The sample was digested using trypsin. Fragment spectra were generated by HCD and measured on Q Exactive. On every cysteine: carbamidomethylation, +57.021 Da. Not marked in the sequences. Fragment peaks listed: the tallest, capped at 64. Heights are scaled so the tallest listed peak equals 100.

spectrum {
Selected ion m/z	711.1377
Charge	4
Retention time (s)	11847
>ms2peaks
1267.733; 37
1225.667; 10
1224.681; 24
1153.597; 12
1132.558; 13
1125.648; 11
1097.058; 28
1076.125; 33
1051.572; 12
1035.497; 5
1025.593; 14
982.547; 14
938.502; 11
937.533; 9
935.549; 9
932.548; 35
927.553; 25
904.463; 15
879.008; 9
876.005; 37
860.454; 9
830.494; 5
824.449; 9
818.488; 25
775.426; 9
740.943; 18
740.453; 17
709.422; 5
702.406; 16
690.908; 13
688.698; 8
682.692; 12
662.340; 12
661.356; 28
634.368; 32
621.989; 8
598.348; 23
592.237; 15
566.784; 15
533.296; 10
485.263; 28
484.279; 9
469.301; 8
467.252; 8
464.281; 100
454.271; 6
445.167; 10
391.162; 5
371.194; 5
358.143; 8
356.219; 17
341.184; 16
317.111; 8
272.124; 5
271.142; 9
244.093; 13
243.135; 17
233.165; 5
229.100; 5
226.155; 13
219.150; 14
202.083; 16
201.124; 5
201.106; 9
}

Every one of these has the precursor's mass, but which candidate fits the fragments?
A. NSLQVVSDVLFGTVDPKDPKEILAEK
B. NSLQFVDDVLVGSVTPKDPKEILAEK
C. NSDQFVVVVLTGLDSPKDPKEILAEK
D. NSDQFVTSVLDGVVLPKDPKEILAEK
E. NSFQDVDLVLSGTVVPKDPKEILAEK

Candidate D: NSDQFVTSVLDGVVLPKDPKEILAEK.

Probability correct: 99%
Ions assigned:
mz,ion
201.12,internal-VT
202.08,b2
226.16,internal-PK
243.14,internal-EI
244.09,internal-DQ
272.12,internal-DGV
317.11,b3
341.18,internal-PKD
356.22,internal-EIL
371.19,internal-DGVV
391.16,internal-DQF
445.17,b4
464.28,y8(2+)
592.24,b5
634.37,y11(2+)
690.91,y12(2+)
702.41,y6
740.45,y13(2+)
818.49,y15(2+)
830.49,y7
876.01,y16(2+)
927.55,y8
932.55,y17(2+)
1025.59,y19(2+)
1076.13,y20(2+)
1125.65,y21(2+)
1267.73,y11
Likely also present: ALHEQRLEEWRSSLQVTELLPMEIESGLEK (5+, m/z 710.97): y5 533.30, y6 662.34, y7 775.43, y8 904.46, y10 1132.56